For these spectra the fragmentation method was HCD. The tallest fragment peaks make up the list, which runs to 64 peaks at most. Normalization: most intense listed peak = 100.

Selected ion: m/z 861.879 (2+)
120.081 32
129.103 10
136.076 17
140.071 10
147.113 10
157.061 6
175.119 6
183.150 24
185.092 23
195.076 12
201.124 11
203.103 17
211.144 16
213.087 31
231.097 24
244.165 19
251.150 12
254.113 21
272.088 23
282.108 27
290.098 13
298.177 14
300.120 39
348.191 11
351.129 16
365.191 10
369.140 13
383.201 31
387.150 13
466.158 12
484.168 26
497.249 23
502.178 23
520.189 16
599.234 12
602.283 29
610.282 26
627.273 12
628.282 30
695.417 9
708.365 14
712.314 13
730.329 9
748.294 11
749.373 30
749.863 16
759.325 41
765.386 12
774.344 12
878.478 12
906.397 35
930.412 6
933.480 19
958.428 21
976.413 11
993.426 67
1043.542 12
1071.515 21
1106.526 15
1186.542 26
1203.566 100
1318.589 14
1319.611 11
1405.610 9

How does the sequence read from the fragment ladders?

The precursor, m/z 861.879 with charge state 2+, has neutral mass 1721.743 Da.

Here is the y series, read from the C-terminus and starting from water plus a proton (19.018):
y(n) 383.201: +364.183 = a stretch of undetermined residues
y(n) 497.249: +114.048 = N
y(n) 628.282: +131.033 = M
y(n) 759.325: +131.043 = M
y(n) 906.397: +147.072 = F
y(n) 993.426: +87.029 = S
y(n) 1106.526: +113.100 = L/I
y(n) 1203.566: +97.040 = P
y(n) 1318.589: +115.023 = D
y(n) 1405.610: +87.021 = S
MH+ - last y ion: 317.14 = a stretch of undetermined residues

Stepping through the b ions from the N-terminus, beginning from a proton (1.007):
b2 231.097: +230.090 = a mass that would fit E + T, or M + V
b(n) 520.189: +289.092 = a mass that would fit C(+57.02) + E
b(n) 730.329: +210.140 = a mass that would fit L/I + P

Between the cleavages of b 231.097 and y 1405.610, by the precursor mass: 87.05 = S

That gives [230.090]SSDPLSFMMN[364.183]; these steps do not settle the rest. Each L may be isoleucine.

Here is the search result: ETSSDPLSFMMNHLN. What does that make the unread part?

- ET: calculated 230.090, observed 230.090
- HLN: calculated 364.186, observed 364.183
The peptide's calculated mass is 1721.739 Da.

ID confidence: high
Fragment matches: y10 1203.566 | y8 993.426 | y6 759.325 | b3-H2O 300.120 | y7 906.397 | imm. F 120.081 | y3 383.201 | b2-H2O 213.087 | y5 628.282 | y10^2 602.283 | y10-NH3 1186.542 | int. PL-CO 183.150 | b2 231.097 | y4 497.249 | int. SSD-H2O 272.088 | b5-H2O 502.178 | a2 203.103 | int. PL 211.144 | b5 520.189 | y9 1106.526 | int. PLS 298.177 | y11 1318.589 | int. SSD 290.098 | b7-H2O 712.314 | b4-H2O 387.150 | b6-H2O 599.234 | int. HL 251.150 | int. LS 201.124 | y8-NH3 976.413 | int. LSF 348.191 | y3-H2O 365.191 | b7 730.329 | y12 1405.610